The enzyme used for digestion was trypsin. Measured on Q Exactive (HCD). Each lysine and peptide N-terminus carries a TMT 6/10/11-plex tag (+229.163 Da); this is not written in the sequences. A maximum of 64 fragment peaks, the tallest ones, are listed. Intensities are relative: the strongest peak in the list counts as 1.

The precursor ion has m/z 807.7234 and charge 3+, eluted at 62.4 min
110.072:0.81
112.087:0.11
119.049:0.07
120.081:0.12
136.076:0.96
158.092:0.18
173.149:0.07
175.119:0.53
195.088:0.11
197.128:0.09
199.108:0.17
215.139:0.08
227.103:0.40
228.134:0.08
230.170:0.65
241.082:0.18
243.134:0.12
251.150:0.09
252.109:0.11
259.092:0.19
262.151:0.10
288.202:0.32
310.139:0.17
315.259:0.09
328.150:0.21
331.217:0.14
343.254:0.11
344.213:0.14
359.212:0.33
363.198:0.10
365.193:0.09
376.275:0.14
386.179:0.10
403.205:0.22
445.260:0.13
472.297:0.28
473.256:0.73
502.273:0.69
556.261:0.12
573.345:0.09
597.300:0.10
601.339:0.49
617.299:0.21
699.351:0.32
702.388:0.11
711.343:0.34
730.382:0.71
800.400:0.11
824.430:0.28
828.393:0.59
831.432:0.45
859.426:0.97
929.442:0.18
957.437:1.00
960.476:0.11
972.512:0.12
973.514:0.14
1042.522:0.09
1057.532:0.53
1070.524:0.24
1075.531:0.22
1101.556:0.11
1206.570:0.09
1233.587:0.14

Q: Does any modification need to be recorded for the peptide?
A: No, nothing to report.

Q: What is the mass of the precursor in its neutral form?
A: 2420.148 Da = 3 × (m/z − 1.00728).

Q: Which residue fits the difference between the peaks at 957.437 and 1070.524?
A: Gap 113.087: leucine or isoleucine (L/I), residue mass 113.084.

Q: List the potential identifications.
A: NEPEEEIYMPETIDVGGGGR
How sure: 99%

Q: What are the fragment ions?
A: R-17 immonium = 112.087, Y immonium = 136.076, y1-17 = 158.092, y1 = 175.119, internal TI-18 = 197.128, internal EP-28 = 199.108, internal TI = 215.139, internal EP = 227.103, intact tag = 230.170, internal EE-18 = 241.082, internal EI = 243.134, internal EE = 259.092, internal PET-18 = 310.139, internal PET = 328.150, b1 = 344.213, y5-17 = 386.179, y5 = 403.205, a2 = 445.260, b2 = 473.256, y6 = 502.273, internal PETID = 556.261, y7 = 617.299, b4 = 699.351, y8 = 730.382, a5 = 800.400, b5 = 828.393, y9 = 831.432, a6 = 929.442, b6 = 957.437, y10 = 960.476, a7 = 1042.522, y11 = 1057.532, b7 = 1070.524, b8 = 1233.587

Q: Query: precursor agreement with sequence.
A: The theoretical value, m/z 807.7196, yields a relative error of +4.8 ppm.

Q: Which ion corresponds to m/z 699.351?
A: m/z 699.351 = b4; the first 4 residues (NEPE), charge 1+.